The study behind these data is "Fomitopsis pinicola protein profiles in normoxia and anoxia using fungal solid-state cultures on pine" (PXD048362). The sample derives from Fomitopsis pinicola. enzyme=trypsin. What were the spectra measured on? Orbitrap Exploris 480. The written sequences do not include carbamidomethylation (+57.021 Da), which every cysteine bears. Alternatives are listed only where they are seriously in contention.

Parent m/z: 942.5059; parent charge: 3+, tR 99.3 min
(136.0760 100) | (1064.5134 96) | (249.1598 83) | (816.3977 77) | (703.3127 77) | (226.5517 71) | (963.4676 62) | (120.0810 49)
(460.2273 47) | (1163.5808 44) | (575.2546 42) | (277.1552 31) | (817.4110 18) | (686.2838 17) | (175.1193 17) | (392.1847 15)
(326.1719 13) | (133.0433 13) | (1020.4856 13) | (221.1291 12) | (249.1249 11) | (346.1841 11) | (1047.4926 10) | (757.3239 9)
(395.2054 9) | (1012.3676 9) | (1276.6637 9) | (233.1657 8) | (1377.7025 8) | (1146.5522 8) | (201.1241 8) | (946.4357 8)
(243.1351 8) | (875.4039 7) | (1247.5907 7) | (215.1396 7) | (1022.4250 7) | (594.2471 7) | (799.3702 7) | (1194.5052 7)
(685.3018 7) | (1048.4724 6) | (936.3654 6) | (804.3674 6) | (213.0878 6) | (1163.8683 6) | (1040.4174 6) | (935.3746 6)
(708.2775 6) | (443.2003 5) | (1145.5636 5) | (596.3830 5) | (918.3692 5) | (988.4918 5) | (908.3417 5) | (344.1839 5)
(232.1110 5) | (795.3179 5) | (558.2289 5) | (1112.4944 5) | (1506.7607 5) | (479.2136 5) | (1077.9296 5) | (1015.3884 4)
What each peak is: 136.0760 is immonium Y | 120.0810 is immonium F | 175.1193 is y(1) | 395.2054 is y(3) | 875.4039 is y(7) | 1247.5907 is y(11) | 804.3674 is y(6) | 596.3830 is b(6) | 988.4918 is y(8)
Top candidate: IIAQAVLWGIPTPAFSTALAFFDGYR (90%)
PTMs: none | Mass error: +0.2 ppm | Intensity explained: 17% | Measured neutral mass: 2824.496 Da